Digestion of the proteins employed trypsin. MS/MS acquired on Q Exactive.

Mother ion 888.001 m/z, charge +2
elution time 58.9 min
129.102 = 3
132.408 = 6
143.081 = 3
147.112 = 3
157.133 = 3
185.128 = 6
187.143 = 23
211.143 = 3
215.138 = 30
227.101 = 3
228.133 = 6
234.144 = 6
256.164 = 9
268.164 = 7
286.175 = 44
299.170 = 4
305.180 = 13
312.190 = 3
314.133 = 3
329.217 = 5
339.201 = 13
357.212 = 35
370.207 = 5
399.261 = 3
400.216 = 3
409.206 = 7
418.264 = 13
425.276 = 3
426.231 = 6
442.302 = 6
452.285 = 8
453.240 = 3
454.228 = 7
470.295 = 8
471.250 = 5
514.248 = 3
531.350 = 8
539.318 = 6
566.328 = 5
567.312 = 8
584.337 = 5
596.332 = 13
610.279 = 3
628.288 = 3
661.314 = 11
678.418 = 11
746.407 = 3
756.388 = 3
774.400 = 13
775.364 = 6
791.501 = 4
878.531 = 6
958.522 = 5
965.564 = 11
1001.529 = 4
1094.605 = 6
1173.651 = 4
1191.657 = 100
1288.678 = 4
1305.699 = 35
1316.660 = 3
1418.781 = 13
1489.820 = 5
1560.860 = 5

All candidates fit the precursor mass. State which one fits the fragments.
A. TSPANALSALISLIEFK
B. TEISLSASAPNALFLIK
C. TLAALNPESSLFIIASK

Result: C, TLAALNPESSLFIIASK. Matched b and y ions: 1 for A, 1 for B and 21 for C.

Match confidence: 0.99
Annotation: {"y(1)": 147.112, "y(2)": 234.144, "y(3)": 305.180, "y(4)": 418.264, "y(5)": 531.350, "y(6)": 678.418, "y(7)": 791.501, "y(8)": 878.531, "y(9)": 965.564, "y(10)": 1094.605, "y(11)": 1191.657, "y(11)^2": 596.332, "y(12)": 1305.699, "y(13)": 1418.781, "y(14)": 1489.820, "y(15)": 1560.860, "b(2)": 215.138, "b(3)": 286.175, "b(4)": 357.212, "b(5)": 470.295, "b(6)": 584.337, "y(1)-18": 129.102, "y(11)-18": 1173.651, "y(12)-17": 1288.678, "b(3)-18": 268.164, "b(4)-18": 339.201, "b(5)-18": 452.285, "b(6)-18": 566.328, "b(6)-17": 567.312, "a(2)": 187.143, "a(4)": 329.217, "a(5)": 442.302, "int. AA": 143.081, "int. LA-28": 157.133, "int. LA": 185.128, "int. PE": 227.101, "int. LN": 228.133, "int. LAA": 256.164, "int. ALN": 299.170, "int. PES": 314.133, "int. AALN": 370.207, "int. LNPE": 454.228, "int. PESSL": 514.248, "int. PESSLF": 661.314}